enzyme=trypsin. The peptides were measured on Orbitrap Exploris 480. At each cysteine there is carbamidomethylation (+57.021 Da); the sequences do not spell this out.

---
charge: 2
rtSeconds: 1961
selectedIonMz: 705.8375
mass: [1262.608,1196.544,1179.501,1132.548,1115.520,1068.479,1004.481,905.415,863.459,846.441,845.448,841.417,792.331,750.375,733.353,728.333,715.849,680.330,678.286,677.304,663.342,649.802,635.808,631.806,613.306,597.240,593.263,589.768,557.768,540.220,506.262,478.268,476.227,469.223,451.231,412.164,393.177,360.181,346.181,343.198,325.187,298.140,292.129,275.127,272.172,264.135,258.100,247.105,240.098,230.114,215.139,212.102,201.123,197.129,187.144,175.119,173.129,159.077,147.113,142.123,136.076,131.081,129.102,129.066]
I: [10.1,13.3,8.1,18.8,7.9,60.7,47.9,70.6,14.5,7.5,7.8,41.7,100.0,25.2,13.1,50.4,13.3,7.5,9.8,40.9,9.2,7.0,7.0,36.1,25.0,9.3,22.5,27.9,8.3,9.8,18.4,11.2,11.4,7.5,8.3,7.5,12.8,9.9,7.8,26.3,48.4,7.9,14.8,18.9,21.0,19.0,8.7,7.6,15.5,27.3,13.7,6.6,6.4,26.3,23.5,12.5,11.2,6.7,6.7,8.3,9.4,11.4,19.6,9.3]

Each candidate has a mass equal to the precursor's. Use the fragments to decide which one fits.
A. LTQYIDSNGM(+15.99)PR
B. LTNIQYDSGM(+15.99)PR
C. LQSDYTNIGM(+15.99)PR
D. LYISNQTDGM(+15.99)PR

Option A: LTQYIDSNGM(+15.99)PR. b and y ions with a match: 11 for A, 6 for B, 3 for C and 3 for D.

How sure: 99%
Fragment annotation:
- 175.119: y1
- 272.172: y2
- 476.227: y4
- 677.304: y6
- 792.331: y7
- 905.415: y8
- 1068.479: y9
- 1196.544: y10
- 215.139: b2
- 343.198: b3
- 506.262: b4
- 613.306: y6-CH4SO
- 728.333: y7-CH4SO
- 841.417: y8-CH4SO
- 1004.481: y9-CH4SO
- 1179.501: y10-NH3
- 589.768: y10-H2O^2
- 197.129: b2-H2O
- 325.187: b3-H2O
- 187.144: a2
- 478.268: a4
- 212.102: int TQ-H2O
- 230.114: int TQ
- 264.135: int QY-CO
- 292.129: int QY
- 393.177: int TQY
- 136.076: immonium Y